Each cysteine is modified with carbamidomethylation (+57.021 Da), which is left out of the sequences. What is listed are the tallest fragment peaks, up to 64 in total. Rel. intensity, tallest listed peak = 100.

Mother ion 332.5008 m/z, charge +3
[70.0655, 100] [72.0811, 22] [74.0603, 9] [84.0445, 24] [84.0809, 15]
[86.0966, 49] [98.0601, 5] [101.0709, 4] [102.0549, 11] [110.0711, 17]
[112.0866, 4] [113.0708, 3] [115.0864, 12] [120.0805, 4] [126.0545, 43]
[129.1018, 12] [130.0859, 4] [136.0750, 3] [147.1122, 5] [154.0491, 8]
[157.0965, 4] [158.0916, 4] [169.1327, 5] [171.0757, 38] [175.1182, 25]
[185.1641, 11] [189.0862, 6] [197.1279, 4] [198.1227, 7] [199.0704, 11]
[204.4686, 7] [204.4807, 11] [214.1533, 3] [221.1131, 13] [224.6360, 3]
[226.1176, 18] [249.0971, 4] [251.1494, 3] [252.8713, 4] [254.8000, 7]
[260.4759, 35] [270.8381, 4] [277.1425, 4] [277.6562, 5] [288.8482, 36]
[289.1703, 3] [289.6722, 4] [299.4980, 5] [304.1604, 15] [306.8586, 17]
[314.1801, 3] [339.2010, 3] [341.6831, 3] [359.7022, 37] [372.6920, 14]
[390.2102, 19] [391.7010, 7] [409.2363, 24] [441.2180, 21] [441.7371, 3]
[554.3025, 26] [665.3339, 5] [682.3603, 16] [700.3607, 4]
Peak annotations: 175.1182 = y1 | 304.1604 = y2 | 441.2180 = y3 | 221.1131 = y3^2+ | 554.3025 = y4 | 277.6562 = y4^2+ | 682.3603 = y5 | 341.6831 = y5^2+ | 390.2102 = y6^2+ | 260.4759 = y6^3+ | 158.0916 = y1-NH3 | 665.3339 = y5-NH3 | 199.0704 = b2-H2O | 102.0549 = a1 | 189.0862 = a2 | 198.1227 = internal-PQ-CO | 226.1176 = internal-PQ | 251.1494 = internal-LH | 339.2010 = internal-PQL | 70.0655 = P immonium | 84.0445 = E-H2O immonium | 86.0966 = L/I immonium | 101.0709 = Q immonium | 110.0711 = H immonium | 112.0866 = R-NH3 immonium
Interpretation: ESPQLHER - 99%
Mods: none
Formula: C41H66N14O15
Calculated mass: 994.4832 Da
Error: -2.6 ppm
Intensity explained: 52%
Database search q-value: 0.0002
Stretches of unproven order: E1-S2

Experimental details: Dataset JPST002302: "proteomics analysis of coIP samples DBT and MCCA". Organism: Mus musculus. The proteins had been digested by trypsin. Spectra were acquired by HCD fragmentation; the instrument was Q Exactive.